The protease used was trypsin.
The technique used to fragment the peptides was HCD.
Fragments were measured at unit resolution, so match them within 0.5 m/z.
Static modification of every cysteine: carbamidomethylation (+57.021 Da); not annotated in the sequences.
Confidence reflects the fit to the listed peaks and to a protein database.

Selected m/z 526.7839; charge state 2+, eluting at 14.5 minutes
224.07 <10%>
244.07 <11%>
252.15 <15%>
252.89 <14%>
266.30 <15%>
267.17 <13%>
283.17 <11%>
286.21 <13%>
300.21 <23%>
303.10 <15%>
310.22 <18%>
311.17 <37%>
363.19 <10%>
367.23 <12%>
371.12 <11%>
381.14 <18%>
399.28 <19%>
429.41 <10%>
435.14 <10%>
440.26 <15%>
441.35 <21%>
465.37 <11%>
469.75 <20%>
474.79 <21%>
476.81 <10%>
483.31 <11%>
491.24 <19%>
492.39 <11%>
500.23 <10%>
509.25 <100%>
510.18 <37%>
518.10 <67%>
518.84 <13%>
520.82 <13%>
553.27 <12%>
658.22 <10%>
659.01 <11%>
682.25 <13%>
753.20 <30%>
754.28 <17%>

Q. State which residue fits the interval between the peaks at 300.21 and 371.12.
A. The peaks are 70.91 apart, matching alanine (A) with residue mass 71.04.

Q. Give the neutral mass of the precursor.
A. 1051.553 Da, where the mass equals 2 times (m/z − 1.00728).

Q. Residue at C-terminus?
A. R (arginine).

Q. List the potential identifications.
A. NGQAELHKR - firm

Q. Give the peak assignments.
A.
300.21: b3
303.10: y2
371.12: b4
440.26: y3
441.35: y7++
469.75: y8++
500.23: b5
518.10: parent-H2O++
553.27: y4
682.25: y5
753.20: y6
754.28: y6 iso1

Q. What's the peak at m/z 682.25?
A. The peak at m/z 682.25 is assigned to y5, which represents the last 5 residues (ELHKR), charge 1+.

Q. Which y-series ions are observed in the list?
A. y2, y3, y4, y5, y6, y7 and y8.